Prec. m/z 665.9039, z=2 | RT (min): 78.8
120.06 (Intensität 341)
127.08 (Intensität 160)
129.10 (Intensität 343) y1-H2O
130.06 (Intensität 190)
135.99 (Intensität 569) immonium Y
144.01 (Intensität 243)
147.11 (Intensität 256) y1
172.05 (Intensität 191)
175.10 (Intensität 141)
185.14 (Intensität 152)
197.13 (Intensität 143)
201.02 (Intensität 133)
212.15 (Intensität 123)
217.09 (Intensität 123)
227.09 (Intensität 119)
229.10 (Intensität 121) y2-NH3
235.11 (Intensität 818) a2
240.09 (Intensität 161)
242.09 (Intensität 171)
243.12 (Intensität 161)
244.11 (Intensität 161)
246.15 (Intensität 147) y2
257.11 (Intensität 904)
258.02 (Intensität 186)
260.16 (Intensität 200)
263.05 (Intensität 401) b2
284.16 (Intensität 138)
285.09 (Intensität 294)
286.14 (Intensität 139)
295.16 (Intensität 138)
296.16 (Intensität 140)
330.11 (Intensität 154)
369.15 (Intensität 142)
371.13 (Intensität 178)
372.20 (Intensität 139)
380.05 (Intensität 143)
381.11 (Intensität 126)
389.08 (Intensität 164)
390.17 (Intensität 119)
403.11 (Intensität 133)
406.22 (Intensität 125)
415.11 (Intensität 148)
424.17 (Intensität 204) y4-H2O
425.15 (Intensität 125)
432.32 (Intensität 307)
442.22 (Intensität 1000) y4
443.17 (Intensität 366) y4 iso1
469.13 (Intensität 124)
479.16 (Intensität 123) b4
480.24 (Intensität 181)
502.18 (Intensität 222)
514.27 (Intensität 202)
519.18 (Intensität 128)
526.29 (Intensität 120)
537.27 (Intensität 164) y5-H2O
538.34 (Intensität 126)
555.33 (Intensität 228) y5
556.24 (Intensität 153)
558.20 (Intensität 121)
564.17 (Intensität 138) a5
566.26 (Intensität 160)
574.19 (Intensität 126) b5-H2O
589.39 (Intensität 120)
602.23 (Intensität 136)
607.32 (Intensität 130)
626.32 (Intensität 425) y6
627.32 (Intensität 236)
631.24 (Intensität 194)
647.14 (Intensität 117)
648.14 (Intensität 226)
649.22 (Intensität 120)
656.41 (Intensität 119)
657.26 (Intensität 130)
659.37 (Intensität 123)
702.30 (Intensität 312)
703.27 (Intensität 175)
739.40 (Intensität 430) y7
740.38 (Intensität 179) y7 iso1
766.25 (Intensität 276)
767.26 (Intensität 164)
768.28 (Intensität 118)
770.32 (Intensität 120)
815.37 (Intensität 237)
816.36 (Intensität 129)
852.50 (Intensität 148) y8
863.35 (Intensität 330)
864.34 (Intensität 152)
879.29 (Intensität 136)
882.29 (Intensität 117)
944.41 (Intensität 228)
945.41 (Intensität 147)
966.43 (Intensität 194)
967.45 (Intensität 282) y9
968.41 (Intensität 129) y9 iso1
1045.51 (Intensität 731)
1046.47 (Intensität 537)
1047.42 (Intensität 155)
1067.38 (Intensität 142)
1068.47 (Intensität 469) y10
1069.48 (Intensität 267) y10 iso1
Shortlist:
- VYTDLLAIPVVK (very high)
Modifications: none; Formula: C64H107N13O17; Theoretical neutral mass: 1329.7908 Da; Precursor error: +1.8 ppm; Explained intensity: 34%; Organism: Exaiptasia diaphana

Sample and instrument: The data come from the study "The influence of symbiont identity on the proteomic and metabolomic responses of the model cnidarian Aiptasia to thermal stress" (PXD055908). This sample is of Exaiptasia diaphana origin. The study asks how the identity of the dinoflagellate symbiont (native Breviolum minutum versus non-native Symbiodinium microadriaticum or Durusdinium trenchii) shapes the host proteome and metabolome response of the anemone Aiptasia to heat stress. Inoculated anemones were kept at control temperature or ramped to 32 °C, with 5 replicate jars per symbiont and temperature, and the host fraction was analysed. Sample details: material: host tissue fraction (symbionts removed). Proteolysis was carried out with trypsin. MS instrument: Orbitrap Fusion Lumos | fragmentation: HCD. The fragment scans are low resolution (about ±0.5 m/z).